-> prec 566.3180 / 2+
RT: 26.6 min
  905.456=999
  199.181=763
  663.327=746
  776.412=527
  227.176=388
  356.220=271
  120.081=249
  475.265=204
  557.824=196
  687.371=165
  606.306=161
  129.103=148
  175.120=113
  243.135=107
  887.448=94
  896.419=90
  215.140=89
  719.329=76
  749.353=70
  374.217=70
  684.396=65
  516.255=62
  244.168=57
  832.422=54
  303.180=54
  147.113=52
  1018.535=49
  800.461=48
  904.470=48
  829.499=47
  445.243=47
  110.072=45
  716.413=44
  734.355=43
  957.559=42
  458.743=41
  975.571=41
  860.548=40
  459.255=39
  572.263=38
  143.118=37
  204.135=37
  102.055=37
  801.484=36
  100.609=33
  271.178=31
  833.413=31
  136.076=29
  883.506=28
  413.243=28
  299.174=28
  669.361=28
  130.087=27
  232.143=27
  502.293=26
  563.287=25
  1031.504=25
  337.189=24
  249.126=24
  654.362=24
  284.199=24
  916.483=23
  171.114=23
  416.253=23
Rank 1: LIELGMTAAGR, probability 0.99
PTMs: none
Elemental formula: C48H86N14O15S
Calculated monoisotopic mass: 1130.6118 Da
Matched intensity: 67%
Cleavages seen: 10 of 10
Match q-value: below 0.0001
Protein match: D-alanine--D-alanine ligase (ddl, Q72F80)
Protein positions: 293-303
Order not fixed by the main ion series: none
Matched peaks: 175.120 -> y1, 232.143 -> y2, 303.180 -> y3, 374.217 -> y4, 475.265 -> y5, 606.306 -> y6, 663.327 -> y7, 776.412 -> y8, 905.456 -> y9, 1018.535 -> y10, 227.176 -> b2, 356.220 -> b3, 887.448 -> y9-H2O, 199.181 -> a2, 143.118 -> int. LG-CO, 171.114 -> int. LG, 215.140 -> int. IE-CO, 243.135 -> int. IE, 413.243 -> int. IELG, 102.055 -> immonium E
Probable second peptide in the scan: RDIIFALQR, 2+, precursor 566.34. Ions: 716.413 -> b6, 829.499 -> b7, 957.559 -> b8, 975.571 -> y8

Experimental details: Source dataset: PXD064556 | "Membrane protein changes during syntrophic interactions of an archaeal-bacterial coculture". Species listed for the study: Nitratidesulfovibrio vulgaris str. Hildenborough and Methanococcus maripaludis S2. Experimental condition: material: whole cells; medium: CCMA medium, anaerobic, 37 °C; time: stationary phase. Protease for the digest: trypsin. Instrument: Orbitrap Exploris 480, HCD.